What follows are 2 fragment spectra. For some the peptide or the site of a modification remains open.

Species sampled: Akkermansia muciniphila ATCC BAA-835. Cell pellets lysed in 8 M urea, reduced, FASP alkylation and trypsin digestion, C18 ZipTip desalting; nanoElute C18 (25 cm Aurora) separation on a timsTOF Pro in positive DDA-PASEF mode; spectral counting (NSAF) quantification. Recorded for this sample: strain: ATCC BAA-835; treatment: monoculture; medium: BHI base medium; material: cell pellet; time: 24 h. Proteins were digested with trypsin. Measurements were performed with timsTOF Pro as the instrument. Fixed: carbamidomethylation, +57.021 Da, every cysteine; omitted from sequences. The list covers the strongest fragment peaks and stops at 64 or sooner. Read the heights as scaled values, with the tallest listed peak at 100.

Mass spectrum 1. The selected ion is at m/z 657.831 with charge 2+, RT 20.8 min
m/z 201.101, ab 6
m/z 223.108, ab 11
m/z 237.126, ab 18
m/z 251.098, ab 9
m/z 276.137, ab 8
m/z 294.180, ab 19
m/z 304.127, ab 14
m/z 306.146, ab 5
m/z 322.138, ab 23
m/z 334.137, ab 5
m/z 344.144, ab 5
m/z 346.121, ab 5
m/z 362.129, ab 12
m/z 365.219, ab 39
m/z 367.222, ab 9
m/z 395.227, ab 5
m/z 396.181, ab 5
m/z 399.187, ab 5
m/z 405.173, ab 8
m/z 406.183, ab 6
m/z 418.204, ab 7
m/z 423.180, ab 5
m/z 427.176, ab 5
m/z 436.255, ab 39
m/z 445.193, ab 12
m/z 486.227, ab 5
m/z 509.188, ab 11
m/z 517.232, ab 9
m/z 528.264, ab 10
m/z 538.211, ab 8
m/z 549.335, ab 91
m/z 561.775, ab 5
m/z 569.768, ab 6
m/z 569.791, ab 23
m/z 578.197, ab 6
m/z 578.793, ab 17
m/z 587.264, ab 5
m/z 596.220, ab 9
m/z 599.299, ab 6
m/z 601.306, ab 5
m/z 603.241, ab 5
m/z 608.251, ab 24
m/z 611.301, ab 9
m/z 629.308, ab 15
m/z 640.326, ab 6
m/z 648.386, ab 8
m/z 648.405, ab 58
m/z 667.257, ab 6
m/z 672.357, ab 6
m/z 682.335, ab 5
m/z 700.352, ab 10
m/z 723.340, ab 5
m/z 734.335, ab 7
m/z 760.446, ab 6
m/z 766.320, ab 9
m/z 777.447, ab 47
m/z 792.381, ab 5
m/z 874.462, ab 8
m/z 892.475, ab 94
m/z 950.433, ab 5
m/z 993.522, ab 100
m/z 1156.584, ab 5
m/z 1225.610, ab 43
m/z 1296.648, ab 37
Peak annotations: y2 at 294.18 | y3 at 365.22 | y4 at 436.26 | y5 at 549.34 | y6 at 648.41 | y7 at 777.45 | y8 at 892.48 | y9 at 993.52 | y10 at 1156.58 | y10²⁺ at 578.79 | b3 at 322.14 | b4 at 423.18 | b5 at 538.21 | b6 at 667.26 | b7 at 766.32 | b9 at 950.43 | y8-H2O at 874.46 | y10-H2O²⁺ at 569.79 | y11-H2O at 1225.61 | b3-H2O at 304.13 | b4-H2O at 405.17 | DEV internal at 344.14 | TDE internal at 346.12 | TDEV internal at 445.19 | YTDE internal at 509.19
Assignment: ASYTDEVLAAFK
Conf.: very high
Not ruled out: none close
Chemical formula: C60H91N13O20 | Order not shown by the fragments: A1-S2, F11-K12

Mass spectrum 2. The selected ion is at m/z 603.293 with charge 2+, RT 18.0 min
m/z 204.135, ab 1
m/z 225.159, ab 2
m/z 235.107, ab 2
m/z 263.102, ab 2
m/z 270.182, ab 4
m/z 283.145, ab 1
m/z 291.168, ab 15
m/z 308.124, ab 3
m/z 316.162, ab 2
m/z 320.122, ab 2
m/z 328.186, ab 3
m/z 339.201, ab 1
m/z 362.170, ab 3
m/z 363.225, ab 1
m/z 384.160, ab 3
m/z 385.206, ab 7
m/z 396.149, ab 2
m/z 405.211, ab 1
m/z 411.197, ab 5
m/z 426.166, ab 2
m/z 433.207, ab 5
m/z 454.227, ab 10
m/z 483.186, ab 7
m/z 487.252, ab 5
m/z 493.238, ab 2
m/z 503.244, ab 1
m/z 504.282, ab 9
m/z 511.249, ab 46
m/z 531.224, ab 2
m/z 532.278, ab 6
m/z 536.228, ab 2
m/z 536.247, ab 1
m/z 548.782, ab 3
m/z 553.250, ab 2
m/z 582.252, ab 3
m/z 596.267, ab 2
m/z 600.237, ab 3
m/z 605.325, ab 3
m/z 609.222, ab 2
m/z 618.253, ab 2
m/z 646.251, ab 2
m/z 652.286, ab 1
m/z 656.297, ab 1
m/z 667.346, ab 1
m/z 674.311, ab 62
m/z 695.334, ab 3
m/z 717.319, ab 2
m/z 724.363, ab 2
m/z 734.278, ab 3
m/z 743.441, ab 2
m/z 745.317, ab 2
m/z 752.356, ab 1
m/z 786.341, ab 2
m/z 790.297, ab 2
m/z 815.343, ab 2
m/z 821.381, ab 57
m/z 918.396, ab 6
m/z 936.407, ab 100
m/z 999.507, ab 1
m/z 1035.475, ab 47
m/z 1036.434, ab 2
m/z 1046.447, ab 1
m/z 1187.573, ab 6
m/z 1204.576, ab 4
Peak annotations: y2 at 204.14 | y3 at 291.17 | y4 at 454.23 | y5 at 511.25 | y6 at 674.31 | y7 at 821.38 | y7²⁺ at 411.20 | y8 at 936.41 | y9 at 1035.48 | b3 at 270.18 | b4 at 385.21 | b5 at 532.28 | b6 at 695.33 | b7 at 752.36 | y5-H2O at 493.24 | y6-H2O at 656.30 | y8-H2O at 918.40 | a5 at 504.28 | a6 at 667.35 | a7 at 724.36 | DF-CO internal at 235.11 | DF internal at 263.10 | GYS internal at 308.12 | LVD internal at 328.19 | VDF internal at 362.17 | DFY internal at 426.17 | DFYG internal at 483.19 | FYGY internal at 531.22
Assignment: GLVDFYGYSGK
Conf.: low
Not ruled out: GIVDFYGYSGK (very low)
I/L variants: identical fragment masses.